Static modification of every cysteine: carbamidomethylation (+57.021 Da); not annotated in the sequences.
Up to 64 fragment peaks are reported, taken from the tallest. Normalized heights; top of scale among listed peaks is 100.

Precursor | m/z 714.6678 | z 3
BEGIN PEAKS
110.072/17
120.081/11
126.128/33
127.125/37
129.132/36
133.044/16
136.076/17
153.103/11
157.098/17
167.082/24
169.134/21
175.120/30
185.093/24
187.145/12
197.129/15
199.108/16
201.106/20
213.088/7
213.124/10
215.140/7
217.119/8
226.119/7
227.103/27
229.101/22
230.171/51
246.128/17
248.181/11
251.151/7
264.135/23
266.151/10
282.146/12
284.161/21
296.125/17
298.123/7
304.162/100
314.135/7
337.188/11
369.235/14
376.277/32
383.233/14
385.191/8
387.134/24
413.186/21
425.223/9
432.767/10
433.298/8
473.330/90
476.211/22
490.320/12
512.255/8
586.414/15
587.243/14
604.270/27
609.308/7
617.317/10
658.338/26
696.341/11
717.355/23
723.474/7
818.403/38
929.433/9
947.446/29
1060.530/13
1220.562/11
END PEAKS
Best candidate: PSPMPVSPECLETLQGDER (99%)
Calculated monoisotopic mass: 2140.9769 Da
Precursor mass error: +2.2 ppm
Cleavages seen: 14 of 18
Taxon: Mus musculus
Neutral mass: 2140.982 Da
Stretches of unproven order: P1-S2, P5-V6, P8-E9, G16-D17
What each peak is:
  175.120 y1
  304.162 y2
  476.211 y4
  604.270 y5
  717.355 y6
  818.403 y7
  947.446 y8
  1060.530 y9
  1220.562 y10
  185.093 b2
  282.146 b3
  413.186 b4
  609.308 b6
  696.341 b7
  587.243 y5-NH3
  929.433 y8-H2O
  167.082 b2-H2O
  264.135 b3-H2O
  157.098 a2
  385.191 a4
  266.151 internal PVS-H2O
  284.161 internal PVS
  296.125 internal SPE-H2O
  314.135 internal SPE
  387.134 internal PEC
  425.223 internal PMPV
  512.255 internal PMPVS
  133.044 immonium C(cam)

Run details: Species: Mus musculus. Sample details: strain: C57BL/6J; material: pancreatic islets.